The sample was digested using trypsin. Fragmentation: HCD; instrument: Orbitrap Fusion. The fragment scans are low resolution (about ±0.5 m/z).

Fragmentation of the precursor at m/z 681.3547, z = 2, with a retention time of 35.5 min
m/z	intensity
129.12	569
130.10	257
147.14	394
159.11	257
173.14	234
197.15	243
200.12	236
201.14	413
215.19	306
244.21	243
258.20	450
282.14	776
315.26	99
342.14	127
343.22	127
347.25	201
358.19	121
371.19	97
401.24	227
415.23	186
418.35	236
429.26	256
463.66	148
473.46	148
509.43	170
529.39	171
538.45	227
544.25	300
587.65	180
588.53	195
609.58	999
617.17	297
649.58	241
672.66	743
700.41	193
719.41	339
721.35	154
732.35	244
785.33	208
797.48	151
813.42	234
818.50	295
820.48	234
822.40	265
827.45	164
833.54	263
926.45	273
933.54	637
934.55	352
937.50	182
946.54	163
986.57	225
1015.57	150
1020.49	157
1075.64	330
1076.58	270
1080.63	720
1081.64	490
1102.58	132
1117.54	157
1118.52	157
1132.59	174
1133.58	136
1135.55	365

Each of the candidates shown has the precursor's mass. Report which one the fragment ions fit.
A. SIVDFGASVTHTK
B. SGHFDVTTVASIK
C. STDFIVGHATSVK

Option B.

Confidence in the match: secure
Assignments:
- 129.12: y1-18
- 147.14: y1
- 282.14: b3
- 347.25: y3
- 401.24: a4 or y4-17
- 418.35: y4
- 429.26: b4
- 544.25: b5
- 609.58: y11^2+
- 672.66: prec-18^2+
- 719.41: y7
- 818.50: y8
- 827.45: b8-18
- 926.45: b9-18
- 933.54: y9
- 934.55: y9 13C
- 1015.57: b10
- 1080.63: y10
- 1081.64: y10 13C
- 1102.58: b11